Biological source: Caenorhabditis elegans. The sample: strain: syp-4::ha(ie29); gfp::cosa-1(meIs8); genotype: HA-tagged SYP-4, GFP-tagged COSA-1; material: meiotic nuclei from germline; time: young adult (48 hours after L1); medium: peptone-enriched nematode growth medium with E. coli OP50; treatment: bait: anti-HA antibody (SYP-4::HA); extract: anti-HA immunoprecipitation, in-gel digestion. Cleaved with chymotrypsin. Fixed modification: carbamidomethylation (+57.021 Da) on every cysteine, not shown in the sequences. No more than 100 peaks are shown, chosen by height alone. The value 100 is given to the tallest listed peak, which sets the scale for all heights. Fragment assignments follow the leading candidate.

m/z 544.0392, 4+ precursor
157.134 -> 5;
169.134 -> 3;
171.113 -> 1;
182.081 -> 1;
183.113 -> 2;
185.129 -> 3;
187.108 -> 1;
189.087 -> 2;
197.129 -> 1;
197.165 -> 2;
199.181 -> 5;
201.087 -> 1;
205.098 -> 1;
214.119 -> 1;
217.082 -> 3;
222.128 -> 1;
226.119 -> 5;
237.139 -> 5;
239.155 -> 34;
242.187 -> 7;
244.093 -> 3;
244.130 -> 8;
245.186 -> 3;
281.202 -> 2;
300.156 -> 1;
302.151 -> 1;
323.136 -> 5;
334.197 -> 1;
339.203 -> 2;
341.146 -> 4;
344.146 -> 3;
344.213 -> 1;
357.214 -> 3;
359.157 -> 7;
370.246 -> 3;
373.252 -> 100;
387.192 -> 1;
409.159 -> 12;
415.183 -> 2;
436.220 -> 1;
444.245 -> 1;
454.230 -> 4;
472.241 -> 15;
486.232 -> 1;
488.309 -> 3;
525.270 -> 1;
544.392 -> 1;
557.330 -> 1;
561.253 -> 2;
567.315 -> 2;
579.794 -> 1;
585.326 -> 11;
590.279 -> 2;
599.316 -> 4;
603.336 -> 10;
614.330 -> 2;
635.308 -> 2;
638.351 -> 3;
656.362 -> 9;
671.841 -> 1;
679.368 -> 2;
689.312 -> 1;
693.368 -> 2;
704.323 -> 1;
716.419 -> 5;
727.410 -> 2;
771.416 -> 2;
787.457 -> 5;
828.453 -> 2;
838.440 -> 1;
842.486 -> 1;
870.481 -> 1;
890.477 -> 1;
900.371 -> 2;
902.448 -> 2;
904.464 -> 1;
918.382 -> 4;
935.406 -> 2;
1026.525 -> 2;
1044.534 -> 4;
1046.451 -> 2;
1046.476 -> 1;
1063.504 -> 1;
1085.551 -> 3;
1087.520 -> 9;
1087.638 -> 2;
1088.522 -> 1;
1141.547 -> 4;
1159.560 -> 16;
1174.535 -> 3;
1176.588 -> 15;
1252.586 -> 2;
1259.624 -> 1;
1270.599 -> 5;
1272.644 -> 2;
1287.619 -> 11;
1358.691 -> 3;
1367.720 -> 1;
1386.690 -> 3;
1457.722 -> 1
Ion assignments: 245.186 [y(2)]; 488.309 [y(4)]; 603.336 [y(5)]; 716.419 [y(6)]; 787.457 [y(7)]; 902.448 [y(16)^2+]; 242.187 [b(2)]; 370.246 [b(3)]; 599.316 [b(5)]; 727.410 [b(6)]; 828.453 [b(7)]; 1044.534 [b(9)]; 1159.560 [b(10)]; 387.192 [b(10)^3+]; 1287.619 [b(11)]; 1386.690 [b(12)]; 1457.722 [b(13)]; 585.326 [y(5)-18]; 1026.525 [b(9)-18]; 1141.547 [b(10)-18]; 1270.599 [b(11)-17]; 635.308 [b(11)-18^2+]; 1259.624 [a(11)]; 1358.691 [a(12)]; 300.156 [internal-AID]; 344.146 [internal-IDD]; 357.214 [internal-DKI]; 359.157 [internal-DDK]; 415.183 [internal-AIDD]; 472.241 [internal-IDDK]; 486.232 [internal-KQND]
Match: IKQNDKTSEDQVAIDDKIL
Conf.: confident, 99%
Mods: none | Precursor error: +0.1 ppm | Share of listed intensity explained: 31% | Bonds covered: 13 of 18 | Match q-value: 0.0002 | Protein match: Uncharacterized protein F10E9.4 (F10E9.4, P34398) | Residues: 184-202 | Organism: Caenorhabditis elegans | Termini: one end was not made by the enzyme | Residues whose order the peaks leave open: I1-K2, N4-D5, S8-E9, D16-K17